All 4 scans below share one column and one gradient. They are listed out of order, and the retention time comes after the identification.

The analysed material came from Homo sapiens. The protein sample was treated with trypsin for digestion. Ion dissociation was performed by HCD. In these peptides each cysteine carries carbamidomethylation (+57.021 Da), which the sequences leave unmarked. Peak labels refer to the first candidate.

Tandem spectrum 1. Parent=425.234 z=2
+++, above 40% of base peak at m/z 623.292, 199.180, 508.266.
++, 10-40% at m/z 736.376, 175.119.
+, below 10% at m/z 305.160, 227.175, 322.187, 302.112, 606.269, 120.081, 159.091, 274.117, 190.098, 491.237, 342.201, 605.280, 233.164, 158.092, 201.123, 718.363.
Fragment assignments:
120.081	immonium F
158.092	y1-NH3
159.091	immonium W
175.119	y1
199.180	a2
227.175	b2
274.117	int DW-CO
302.112	int DW
305.160	y2-NH3
322.187	y2
342.201	b3
491.237	y3-NH3
508.266	y3
605.280	y4-H2O
606.269	y4-NH3
623.292	y4
718.363	y5-H2O
736.376	y5
Best candidate: LLDWFR [very high, 99%]
Recorded at 55.9 min

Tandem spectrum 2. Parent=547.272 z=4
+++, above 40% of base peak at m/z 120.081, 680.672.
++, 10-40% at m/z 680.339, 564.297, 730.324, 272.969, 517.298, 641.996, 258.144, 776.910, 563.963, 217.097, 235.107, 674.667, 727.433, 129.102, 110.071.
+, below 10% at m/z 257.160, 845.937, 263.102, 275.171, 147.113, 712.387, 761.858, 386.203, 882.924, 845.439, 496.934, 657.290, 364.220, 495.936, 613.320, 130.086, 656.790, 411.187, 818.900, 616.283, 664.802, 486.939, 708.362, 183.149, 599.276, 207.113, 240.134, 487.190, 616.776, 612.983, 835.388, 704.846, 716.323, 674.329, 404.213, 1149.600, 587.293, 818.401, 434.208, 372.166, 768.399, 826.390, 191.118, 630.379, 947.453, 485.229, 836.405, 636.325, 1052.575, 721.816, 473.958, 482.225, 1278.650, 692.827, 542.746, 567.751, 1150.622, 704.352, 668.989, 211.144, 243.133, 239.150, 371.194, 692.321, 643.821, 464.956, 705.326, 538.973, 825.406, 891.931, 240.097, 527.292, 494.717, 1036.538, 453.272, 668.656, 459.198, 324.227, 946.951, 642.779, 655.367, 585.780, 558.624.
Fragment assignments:
110.071	immonium H
120.081	immonium F
129.102	y1-H2O
130.086	y1-NH3
147.113	y1
183.149	int PI-CO
211.144	int PI
235.107	a2
243.133	int LE
257.160	y2-H2O
258.144	y2-NH3
263.102	b2
275.171	y2
324.227	int PIL
364.220	y6^2
371.194	int LEQ
372.166	int SFH
386.203	y3-H2O
404.213	y3
411.187	b10^3
453.272	int PILE
487.190	int DSFH
517.298	y4
563.963	y14^3
564.297	y14^3 isotope
567.751	b9^2
612.983	y15^3
613.320	y15^3 isotope
616.283	b10^2
630.379	y5
641.996	y16^3
655.367	y11^2
664.802	b11^2
680.339	y17^3
680.672	y17^3 isotope
712.387	y12^2
721.816	b12-NH3^2
727.433	y6
730.324	b12^2
768.399	y13-NH3^2
776.910	y13^2
826.390	b14-H2O^2
835.388	b14^2
845.439	y14^2
845.937	y14^2 isotope
882.924	b15-H2O^2
891.931	b15^2
947.453	b16-H2O^2
1052.575	y9
Best candidate: FDSFHENTRPPMPILEQK [very high, 99%]
Recorded at 69.0 min

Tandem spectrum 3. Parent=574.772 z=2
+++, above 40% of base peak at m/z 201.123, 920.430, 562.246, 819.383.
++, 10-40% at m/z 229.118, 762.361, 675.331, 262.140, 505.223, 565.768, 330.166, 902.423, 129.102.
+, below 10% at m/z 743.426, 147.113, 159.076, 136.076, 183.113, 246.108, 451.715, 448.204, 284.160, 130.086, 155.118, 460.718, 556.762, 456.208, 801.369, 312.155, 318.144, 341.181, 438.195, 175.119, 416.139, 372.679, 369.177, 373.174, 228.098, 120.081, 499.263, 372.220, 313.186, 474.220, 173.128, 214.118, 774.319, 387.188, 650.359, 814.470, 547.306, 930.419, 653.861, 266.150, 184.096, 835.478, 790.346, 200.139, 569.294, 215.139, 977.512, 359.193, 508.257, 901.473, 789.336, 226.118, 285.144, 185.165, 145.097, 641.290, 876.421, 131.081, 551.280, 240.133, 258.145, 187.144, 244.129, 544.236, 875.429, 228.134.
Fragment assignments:
129.102	y1-H2O
130.086	y1-NH3
131.081	int TG-CO
147.113	y1
159.076	int TG
187.144	int LT-CO
201.123	a2
215.139	int LT
228.098	int TGS-H2O
228.134	int LGG
229.118	b2
240.133	int GSL-H2O
244.129	y2-H2O
246.108	int TGS
258.145	int GSL
262.140	y2
312.155	b3-H2O
330.166	b3
359.193	a4
369.177	b4-H2O
372.679	y8-H2O^2
373.174	y3-H2O
387.188	b4
448.204	y4
451.715	y10-H2O^2
456.208	b5-H2O
460.718	y10^2
474.220	b5
505.223	y5
508.257	y11-H2O^2
544.236	y6-H2O
562.246	y6
565.768	parent-H2O^2
569.294	b6-H2O
675.331	y7
762.361	y8
801.369	y9-H2O
819.383	y9
902.423	y10-H2O
920.430	y10
Best candidate: N[Deamidated]LTGSLGGGEDK [very high, 99%]
Recorded at 36.6 min

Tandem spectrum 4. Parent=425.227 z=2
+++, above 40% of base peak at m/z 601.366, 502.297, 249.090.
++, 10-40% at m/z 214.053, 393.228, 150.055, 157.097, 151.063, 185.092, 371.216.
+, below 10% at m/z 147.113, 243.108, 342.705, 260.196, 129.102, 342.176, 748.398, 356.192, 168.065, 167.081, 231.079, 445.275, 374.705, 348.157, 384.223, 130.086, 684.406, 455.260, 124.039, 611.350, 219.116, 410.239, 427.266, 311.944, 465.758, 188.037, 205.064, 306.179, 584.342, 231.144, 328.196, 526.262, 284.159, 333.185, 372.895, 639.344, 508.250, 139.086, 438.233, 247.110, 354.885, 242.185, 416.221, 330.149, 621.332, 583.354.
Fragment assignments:
129.102	y1-H2O
130.086	y1-NH3
147.113	y1
157.097	int VG
185.092	b2-CH4SO
219.116	int M[Oxidation]V-CO
231.079	b2-H2O
242.185	y2-H2O
243.108	int GGQ
247.110	int M[Oxidation]V
249.090	b2
260.196	y2
284.159	b3-CH4SO
330.149	b3-H2O
342.176	int VGGQ
342.705	y7-CH4SO^2
348.157	b3
356.192	int GGQL
374.705	y7^2
393.228	parent-CH4SO^2
416.221	parent-H2O^2
427.266	y4-H2O
445.275	y4
502.297	y5
526.262	b6-CH4SO
584.342	y6-NH3
601.366	y6
639.344	b7-CH4SO
684.406	y7-CH4SO
748.398	y7
Best candidate: TM[Oxidation]VGGQLK [very high, 99%]
Recorded at 26.3 min